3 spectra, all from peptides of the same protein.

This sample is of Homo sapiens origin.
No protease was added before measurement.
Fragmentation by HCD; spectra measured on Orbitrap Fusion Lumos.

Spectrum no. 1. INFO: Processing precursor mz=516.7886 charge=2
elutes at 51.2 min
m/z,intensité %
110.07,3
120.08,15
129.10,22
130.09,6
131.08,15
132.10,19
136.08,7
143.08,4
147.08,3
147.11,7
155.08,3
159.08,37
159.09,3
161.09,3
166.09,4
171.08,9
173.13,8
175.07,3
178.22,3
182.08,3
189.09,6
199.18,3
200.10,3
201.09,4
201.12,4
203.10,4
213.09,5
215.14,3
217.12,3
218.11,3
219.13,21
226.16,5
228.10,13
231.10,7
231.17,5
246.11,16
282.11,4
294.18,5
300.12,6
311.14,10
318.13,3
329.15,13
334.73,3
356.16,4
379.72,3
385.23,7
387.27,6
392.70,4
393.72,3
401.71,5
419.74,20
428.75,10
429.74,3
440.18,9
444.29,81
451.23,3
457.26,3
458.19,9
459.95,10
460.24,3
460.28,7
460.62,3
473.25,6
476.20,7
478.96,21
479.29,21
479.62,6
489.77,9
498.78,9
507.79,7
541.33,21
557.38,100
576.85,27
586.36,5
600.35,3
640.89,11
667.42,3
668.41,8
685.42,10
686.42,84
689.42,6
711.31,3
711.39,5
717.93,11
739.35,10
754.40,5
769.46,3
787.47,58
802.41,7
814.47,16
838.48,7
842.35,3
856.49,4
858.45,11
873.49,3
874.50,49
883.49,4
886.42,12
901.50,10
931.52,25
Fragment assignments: y5 at 557.38, y6 at 686.42, y4 at 444.29, y7 at 787.47, y8 at 874.50, b2 at 159.08, y9 at 931.52, y1 at 132.10, b3 at 246.11, a2 at 131.08, b3-H2O at 228.10, b4-H2O at 329.15, y8-H2O 2+ at 428.75, ST-H2O internal at 171.08, b5-H2O at 458.19, y6-H2O at 668.41, TE internal at 231.10, b5 at 476.20, y7-H2O 2+ at 385.23, b8 at 802.41, p-H2O 2+ at 507.79, STE-H2O internal at 300.12, y3 at 387.27, ST internal at 189.09, y2 at 231.17, TE-H2O internal at 213.09, b8 2+ at 401.71, y8-H2O at 856.49, b8-H2O 2+ at 392.70, TE-CO internal at 203.10, a3 at 218.11, ST-CO internal at 161.09, y7-H2O at 769.46, STE internal at 318.13, y9-H2O 2+ at 457.26
Possible sequences:
- TGSTEIGRVI - confident, 99%

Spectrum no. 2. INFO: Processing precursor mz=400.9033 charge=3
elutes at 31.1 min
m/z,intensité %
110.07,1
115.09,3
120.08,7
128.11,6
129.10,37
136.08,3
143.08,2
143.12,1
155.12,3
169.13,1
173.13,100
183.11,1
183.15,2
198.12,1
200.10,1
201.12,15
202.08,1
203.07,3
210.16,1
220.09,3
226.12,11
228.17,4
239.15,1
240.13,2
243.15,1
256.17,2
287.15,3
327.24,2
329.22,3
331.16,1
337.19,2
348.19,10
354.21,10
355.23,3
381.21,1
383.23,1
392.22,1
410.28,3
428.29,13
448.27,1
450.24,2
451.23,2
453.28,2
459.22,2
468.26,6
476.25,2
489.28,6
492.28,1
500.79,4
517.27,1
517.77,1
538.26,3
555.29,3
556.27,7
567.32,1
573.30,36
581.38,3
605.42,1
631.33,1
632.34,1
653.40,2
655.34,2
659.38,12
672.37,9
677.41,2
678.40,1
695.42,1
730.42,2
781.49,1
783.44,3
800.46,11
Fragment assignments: a2 at 173.13, y5 at 573.30, b2 at 201.12, VTVK internal at 428.29, PQ internal at 226.12, y7 at 800.46, PQK internal at 354.21, y3 at 348.19, y6 at 672.37, y5-NH3 at 556.27, PQKN internal at 468.26, VK internal at 228.17, y9 2+ at 500.79, y2 at 220.09, y5 2+ at 287.15, TVK internal at 329.22, y5-H2O at 555.29, y7-NH3 at 783.44, y2-NH3 at 203.07, KVPQ internal at 453.28, y6-NH3 at 655.34, y4 at 476.25, b5-H2O 2+ at 256.17, VKV internal at 327.24, y4-NH3 at 459.22, KN internal at 243.15, PQ-CO internal at 198.12, y2-H2O at 202.08, y9-NH3 2+ at 492.28, y3-NH3 at 331.16, y7-NH3 2+ at 392.22, b4-H2O at 383.23, b2-H2O at 183.11
Possible sequences:
- TVTVKVPQKNS - confident, 99%

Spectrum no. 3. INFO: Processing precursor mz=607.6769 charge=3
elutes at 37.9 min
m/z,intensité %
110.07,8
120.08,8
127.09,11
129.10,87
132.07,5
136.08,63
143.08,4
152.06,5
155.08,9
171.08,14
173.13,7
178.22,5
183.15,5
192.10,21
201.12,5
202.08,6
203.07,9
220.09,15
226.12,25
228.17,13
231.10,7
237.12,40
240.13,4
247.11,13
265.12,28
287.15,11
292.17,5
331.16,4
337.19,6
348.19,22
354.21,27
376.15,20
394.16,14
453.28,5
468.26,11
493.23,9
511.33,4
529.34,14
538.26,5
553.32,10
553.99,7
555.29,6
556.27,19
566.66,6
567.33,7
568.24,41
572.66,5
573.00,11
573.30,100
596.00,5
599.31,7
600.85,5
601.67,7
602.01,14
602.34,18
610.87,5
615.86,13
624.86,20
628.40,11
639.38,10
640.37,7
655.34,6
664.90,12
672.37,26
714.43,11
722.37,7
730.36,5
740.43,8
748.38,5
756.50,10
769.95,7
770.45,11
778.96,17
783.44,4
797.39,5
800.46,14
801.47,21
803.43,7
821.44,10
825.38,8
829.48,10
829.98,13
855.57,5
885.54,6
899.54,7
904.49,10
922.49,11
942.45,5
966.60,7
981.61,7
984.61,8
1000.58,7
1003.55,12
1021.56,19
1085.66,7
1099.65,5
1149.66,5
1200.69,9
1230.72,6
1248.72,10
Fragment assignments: y5 at 573.30, Imm-Y at 136.08, a2 at 237.12, b2 at 265.12, PQK internal at 354.21, y6 at 672.37, PQ internal at 226.12, y3 at 348.19, b14 2+ at 801.47, b11 2+ at 624.86, b3-H2O at 376.15, y5-NH3 at 556.27, b9 at 1021.56, p-NH3 3+ isotope at 602.34, y14 2+ at 778.96, y2 at 220.09, y7 at 800.46, b3 at 394.16, p-NH3 3+ at 602.01, b2-H2O at 247.11, y15 2+ isotope at 829.98, VK internal at 228.17, b11-H2O 2+ at 615.86, b9-H2O at 1003.55, y12 2+ at 664.90, y13 2+ at 714.43, y5 2+ at 287.15, b8 at 922.49, PQKN internal at 468.26, y14-NH3 2+ at 770.45, b8-H2O at 904.49, b7 at 821.44, y15 3+ at 553.32, y15 2+ at 829.48, b11 at 1248.72, y2-NH3 at 203.07, y11 at 1200.69, b4 at 493.23, b6 at 722.37, b7-H2O at 803.43, p-H2O 3+ at 601.67, y9 at 1000.58, TE internal at 231.10, TV-CO internal at 173.13, y14-H2O 2+ at 769.95, y8 at 899.54, b11-H2O at 1230.72, y2-H2O at 202.08, y5-H2O at 555.29, y6-NH3 at 655.34, b10 at 1149.66, KVPQ internal at 453.28, TV internal at 201.12, y10 at 1099.65, y11 2+ at 600.85, y7-NH3 at 783.44, y3-NH3 at 331.16
Possible sequences:
- YTEVKTVTVKVPQKNS - confident, 99%

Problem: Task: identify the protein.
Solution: Aldehyde dehydrogenase, mitochondrial (ALDH2, P05091).

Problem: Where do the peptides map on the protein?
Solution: TGSTEIGRVI (261-270), YTEVKTVTVKVPQKNS (502-517), TVTVKVPQKNS (507-517).

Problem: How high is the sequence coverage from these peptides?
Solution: 5% of the sequence (26 out of 517 residues).